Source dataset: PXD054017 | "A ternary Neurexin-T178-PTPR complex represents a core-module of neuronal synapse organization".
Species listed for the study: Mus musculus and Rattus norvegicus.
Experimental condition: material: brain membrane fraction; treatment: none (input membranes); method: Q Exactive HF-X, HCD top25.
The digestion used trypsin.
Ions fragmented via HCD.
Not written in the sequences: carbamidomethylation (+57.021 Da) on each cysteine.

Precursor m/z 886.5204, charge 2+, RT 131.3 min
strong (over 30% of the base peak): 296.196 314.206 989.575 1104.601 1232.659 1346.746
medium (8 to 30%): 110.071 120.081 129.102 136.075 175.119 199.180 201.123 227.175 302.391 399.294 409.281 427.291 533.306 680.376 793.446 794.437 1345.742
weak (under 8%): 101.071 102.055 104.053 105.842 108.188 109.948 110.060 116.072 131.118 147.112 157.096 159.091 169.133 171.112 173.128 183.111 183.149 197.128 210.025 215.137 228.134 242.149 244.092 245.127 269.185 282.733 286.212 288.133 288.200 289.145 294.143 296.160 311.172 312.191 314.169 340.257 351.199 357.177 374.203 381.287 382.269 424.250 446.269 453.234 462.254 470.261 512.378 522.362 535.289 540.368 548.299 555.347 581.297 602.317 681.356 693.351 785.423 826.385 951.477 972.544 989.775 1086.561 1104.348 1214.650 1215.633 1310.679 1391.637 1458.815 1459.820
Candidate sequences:
* LSIILQDPVLFSGTIR	99%
Elemental formula: C82H138N20O23
Theoretical neutral mass: 1771.0244 Da
Error: +1.1 ppm
Explained intensity: 79%
Bond coverage: 12 of 15
Neutral mass: 1771.026 Da
Fragment assignments:
175.119 → y1
288.200 → y2
446.269 → y4
533.306 → y5
680.376 → y6
793.446 → y7
989.575 → y9
1104.601 → y10
1232.659 → y11
1345.742 → y12
1458.815 → y13
201.123 → b2
314.206 → b3
427.291 → b4
540.368 → b5
972.544 → y9-17
1214.650 → y11-18
1215.633 → y11-17
183.111 → b2-18
296.196 → b3-18
409.281 → b4-18
522.362 → b5-18
173.128 → a2
286.212 → a3
399.294 → a4
512.378 → a5
169.133 → int. PV-28
197.128 → int. PV
199.180 → int. II-28
215.137 → int. TI
227.175 → int. II
242.149 → int. LQ
244.092 → int. QD
340.257 → int. IIL
357.177 → int. LQD
470.261 → int. ILQD
101.071 → immonium Q
120.081 → immonium F
794.437 → y7 isotope
1346.746 → y12 isotope
1459.820 → y13 isotope